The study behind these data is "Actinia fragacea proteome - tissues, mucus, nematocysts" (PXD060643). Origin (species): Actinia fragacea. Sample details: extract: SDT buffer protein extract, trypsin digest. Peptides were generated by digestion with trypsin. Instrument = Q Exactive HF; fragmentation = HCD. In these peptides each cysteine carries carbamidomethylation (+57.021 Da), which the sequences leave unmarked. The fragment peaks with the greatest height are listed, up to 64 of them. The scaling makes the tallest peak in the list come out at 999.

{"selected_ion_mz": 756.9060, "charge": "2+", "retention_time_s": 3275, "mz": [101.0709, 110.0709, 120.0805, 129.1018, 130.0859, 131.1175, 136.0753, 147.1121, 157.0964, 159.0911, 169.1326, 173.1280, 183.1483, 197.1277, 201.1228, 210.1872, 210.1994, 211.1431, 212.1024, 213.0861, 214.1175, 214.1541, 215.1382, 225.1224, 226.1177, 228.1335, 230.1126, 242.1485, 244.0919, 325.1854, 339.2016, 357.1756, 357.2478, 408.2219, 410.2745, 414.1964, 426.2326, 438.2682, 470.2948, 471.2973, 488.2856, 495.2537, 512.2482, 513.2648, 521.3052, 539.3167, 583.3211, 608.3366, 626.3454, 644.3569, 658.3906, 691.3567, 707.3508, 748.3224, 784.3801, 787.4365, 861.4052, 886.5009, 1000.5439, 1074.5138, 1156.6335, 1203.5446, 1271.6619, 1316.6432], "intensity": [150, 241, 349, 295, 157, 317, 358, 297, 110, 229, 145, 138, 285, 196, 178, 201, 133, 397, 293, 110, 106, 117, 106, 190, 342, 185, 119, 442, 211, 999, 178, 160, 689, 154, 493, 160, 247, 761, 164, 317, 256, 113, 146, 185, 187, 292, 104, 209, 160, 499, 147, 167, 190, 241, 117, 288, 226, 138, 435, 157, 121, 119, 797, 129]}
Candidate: IQDGVNVEAVMPLK
ID confidence: high
Not ruled out: nothing close
PTMs: none; Mass error: -2.9 ppm; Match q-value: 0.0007; Protein match: Protein mono-ADP-ribosyltransferase PARP12-like (LOC116300153, A0A6P8I9U6); Location: 63-76; Observed mass: 1511.797 Da
Fragment matches:
* 101.0709 = immonium Q
* 129.1018 = y1-H2O
* 130.0859 = y1-NH3
* 147.1121 = y1
* 214.1541 = a2
* 225.1224 = b2-NH3
* 242.1485 = b2
* 357.1756 = b3
* 357.2478 = y3
* 414.1964 = b4
* 488.2856 = y4
* 495.2537 = b5-H2O
* 513.2648 = b5
* 658.3906 = y6
* 691.3567 = y13-H2O++
* 787.4365 = y7
* 886.5009 = y8
* 1000.5439 = y9
* 1156.6335 = y11
* 1271.6619 = y12